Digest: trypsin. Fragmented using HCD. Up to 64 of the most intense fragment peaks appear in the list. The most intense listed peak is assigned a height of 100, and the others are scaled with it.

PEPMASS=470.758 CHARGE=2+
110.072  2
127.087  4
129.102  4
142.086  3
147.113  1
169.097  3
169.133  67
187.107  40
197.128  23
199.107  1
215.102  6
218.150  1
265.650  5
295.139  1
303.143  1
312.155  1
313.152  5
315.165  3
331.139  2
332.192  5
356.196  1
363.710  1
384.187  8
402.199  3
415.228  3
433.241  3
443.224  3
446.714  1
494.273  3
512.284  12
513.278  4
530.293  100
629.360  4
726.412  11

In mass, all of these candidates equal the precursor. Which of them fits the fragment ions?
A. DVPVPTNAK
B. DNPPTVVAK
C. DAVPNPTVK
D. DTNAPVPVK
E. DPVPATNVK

A.

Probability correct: 0.99
Labelled peaks:
y1-18 129.10
y1 147.11
internal-VP-28 169.13
a2 187.11
internal-VP 197.13
internal-PT 199.11
b2 215.10
y2 218.15
y5^2 265.65
internal-PTN-18 295.14
b3 312.16
internal-PTN 313.15
y3-17 315.17
y3 332.19
y7^2 363.71
internal-PTNA 384.19
y4-18 415.23
y4 433.24
y5-18 512.28
y5 530.29
y6 629.36
y7 726.41